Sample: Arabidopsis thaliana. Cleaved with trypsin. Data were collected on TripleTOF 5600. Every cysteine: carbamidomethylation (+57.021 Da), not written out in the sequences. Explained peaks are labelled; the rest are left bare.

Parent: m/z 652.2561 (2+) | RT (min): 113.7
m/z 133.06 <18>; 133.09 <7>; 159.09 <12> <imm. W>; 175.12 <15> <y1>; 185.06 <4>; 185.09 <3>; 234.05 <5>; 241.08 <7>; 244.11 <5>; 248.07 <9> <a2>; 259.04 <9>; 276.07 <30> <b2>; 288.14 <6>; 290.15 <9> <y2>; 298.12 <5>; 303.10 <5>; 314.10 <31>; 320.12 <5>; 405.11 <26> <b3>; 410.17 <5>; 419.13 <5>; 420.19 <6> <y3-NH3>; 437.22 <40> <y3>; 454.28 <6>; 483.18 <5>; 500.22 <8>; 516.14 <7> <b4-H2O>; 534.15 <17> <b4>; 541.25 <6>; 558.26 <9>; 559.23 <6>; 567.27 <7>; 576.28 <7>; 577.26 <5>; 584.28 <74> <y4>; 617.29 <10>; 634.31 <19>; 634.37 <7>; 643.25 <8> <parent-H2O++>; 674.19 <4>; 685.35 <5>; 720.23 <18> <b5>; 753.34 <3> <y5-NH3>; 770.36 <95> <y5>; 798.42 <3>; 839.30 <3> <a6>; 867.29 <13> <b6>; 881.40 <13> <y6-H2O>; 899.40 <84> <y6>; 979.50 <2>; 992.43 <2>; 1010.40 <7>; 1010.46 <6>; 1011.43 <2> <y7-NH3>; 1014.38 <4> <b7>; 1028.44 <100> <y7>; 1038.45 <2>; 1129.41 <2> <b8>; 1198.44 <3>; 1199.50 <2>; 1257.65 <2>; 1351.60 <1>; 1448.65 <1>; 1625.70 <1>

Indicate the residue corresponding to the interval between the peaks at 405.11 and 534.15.
gap=129.04; residue=glutamate (E); residue mass=129.04

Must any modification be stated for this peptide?
The answer is no.

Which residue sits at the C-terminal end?
It is arginine (R).

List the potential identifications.
DCEEWFFDR (confident)

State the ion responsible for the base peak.
That peak, m/z 1028.44, is y7: the last 7 residues (EEWFFDR), charge 1+.

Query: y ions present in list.
y1, y2, y3, y4, y5, y6 and y7.